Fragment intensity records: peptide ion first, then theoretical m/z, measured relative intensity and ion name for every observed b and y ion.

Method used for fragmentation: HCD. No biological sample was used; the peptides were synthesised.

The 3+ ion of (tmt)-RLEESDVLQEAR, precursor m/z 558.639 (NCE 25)
175.119   10 y1
193.639   2 b1++
246.156   63 y2
308.674   2 y5++
314.703   8 b3++
358.208   1 y6++
375.199   3 y3
379.224   12 b4++
422.740   4 b5++
480.253   70 b6++
503.257   14 y4
529.788   19 b7++
586.330   19 b8++
616.341   14 y5
650.359   26 b9++
714.880   100 b10++
750.399   13 b11++
830.437   3 y7
917.469   7 y8
1046.511   3 y9
1058.568   2 b7
1171.652   2 b8

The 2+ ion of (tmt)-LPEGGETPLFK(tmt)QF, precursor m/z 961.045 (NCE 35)
166.086   1 y1
343.254   88 b1
440.307   2 b2
555.331   1 y7++
569.350   9 b3
626.371   3 b4
651.403   17 y3
683.393   2 b5
789.922   5 y12++
798.471   17 y4
812.435   7 b6
814.477   100 b11++
878.506   7 b12++
911.555   1 y5
913.483   8 b7
1008.608   34 y6
1109.656   8 y7
1123.620   4 b9
1238.698   2 y8
1270.688   2 b10
1295.720   2 y9
1352.741   8 y10
1481.784   2 y11
1578.837   22 y12

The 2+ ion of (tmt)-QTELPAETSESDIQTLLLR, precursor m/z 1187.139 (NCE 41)
175.119   37 y1
288.203   7 y2
358.229   70 b1
401.287   7 y3
459.276   46 b2
514.371   7 y4
588.319   100 b3
615.419   5 y5
701.403   47 b4
743.477   5 y6
798.456   3 b5
856.561   42 y7
869.493   9 b6
971.588   3 y8
998.536   8 b7
1058.620   7 y9
1099.583   2 b8
1186.615   2 b9
1187.663   3 y10
1274.695   3 y11
1375.743   5 y12
1504.785   1 y13
1517.717   2 b12
1575.822   2 y14
1672.875   6 y15
1785.959   1 y16

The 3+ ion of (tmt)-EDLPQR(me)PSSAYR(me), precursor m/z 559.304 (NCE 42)
189.135   62 y1
347.680   5 y6++
352.198   4 y2
359.213   11 b1
423.235   4 y3
432.738   3 y7++
474.240   100 b2
491.780   3 b6++
496.767   2 y8++
510.267   8 y4
545.294   13 y9++
583.822   3 b8++
587.324   64 b3
597.299   20 y5
601.836   49 y10++
627.338   8 b9++
659.349   8 y11++
662.857   9 b10++
684.377   4 b4
694.352   75 y6
744.388   5 b11++
812.435   11 b5

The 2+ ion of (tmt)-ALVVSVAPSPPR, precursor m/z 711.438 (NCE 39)
175.119   53 y1
301.207   100 b1
369.224   31 y3
414.291   70 b2
513.360   51 b3
553.309   15 y5
612.428   38 b4
624.346   17 y6
699.460   32 b5
798.529   15 b6
810.447   36 y8
869.566   37 b7
909.515   53 y9
1008.584   28 y10
1053.651   9 b9
1121.668   27 y11

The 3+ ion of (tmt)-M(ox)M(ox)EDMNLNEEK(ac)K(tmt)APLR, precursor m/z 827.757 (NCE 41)
175.119   100 y1
288.203   6 y2
377.206   13 b1
385.256   68 y3
407.279   4 y5++
456.293   55 y4
492.332   29 y6++
556.853   16 y7++
621.374   11 y8++
678.396   12 y9++
734.938   15 y10++
768.311   6 b4
791.959   12 y11++
813.551   16 y5
857.480   35 y12++
914.993   5 y13++
979.514   6 y14++
983.656   18 y6
1112.699   11 y7
1241.741   7 y8
1355.784   24 y9
1468.869   5 y10
1582.911   4 y11